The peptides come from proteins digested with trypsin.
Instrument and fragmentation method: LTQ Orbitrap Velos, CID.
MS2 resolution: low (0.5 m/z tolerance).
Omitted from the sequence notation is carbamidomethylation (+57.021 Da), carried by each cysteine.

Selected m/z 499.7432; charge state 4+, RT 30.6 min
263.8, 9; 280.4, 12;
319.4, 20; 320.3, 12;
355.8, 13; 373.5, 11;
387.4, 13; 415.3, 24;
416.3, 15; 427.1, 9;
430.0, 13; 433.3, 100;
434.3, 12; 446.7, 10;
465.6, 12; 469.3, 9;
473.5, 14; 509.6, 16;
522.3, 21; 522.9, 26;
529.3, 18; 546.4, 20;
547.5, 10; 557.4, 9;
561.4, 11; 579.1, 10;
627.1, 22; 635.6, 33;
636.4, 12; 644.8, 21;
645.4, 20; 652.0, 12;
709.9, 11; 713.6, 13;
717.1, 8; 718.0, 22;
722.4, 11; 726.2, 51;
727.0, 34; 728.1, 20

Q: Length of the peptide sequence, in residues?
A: Its length is 17 residues.

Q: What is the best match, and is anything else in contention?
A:
#1 EANKNSKWEEAYINSGR (confidence 99%)

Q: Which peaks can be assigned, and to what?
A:
319.4	y3
433.3	y4
546.4	y5
557.4	b5
726.2	b12(2+)
635.6	b11-H2O(2+)
434.3	y4+i